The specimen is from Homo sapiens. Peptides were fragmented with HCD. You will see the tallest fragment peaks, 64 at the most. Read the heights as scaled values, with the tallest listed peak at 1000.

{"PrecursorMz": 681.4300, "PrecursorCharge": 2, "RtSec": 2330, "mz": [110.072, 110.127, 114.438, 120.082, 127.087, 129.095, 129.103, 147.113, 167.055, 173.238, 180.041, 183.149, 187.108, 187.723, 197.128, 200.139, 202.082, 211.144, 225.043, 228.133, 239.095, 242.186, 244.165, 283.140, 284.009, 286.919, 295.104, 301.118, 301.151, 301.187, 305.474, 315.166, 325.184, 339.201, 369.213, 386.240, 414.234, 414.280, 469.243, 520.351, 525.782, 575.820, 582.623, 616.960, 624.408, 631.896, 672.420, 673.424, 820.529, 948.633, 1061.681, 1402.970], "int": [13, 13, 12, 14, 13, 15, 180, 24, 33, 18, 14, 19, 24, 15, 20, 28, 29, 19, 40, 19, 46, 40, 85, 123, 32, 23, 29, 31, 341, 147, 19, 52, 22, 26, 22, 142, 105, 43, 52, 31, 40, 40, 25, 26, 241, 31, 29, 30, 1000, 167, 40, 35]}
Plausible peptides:
  VSNLKPVPLIGPK (99%)
Modified residues: none | Elemental formula: C64H112N16O16 | Calculated monoisotopic mass: 1360.8442 Da | Precursor error: +0.9 ppm | Bonds covered: 9 of 12 | Order taken from the database: P6-V7, P8-I10
Fragment annotation: 820.529: y8; 301.151: b3; 624.408: y6; 129.103: y1-18; 948.633: y9; 301.187: y3; 386.240: a4; 283.140: b3-18; 414.234: b4; 244.165: y2; 315.166: int. SNL; 242.186: int. LK; 1061.681: b10; 520.351: int. PVPLI; 631.896: y12(2+); 202.082: int. SN; 672.420: precursor-18(2+); 200.139: int. NL-28; 187.108: b2; 147.113: y1; 197.128: int. PV; 211.144: int. PL; 228.133: int. NL; 183.149: int. PL-28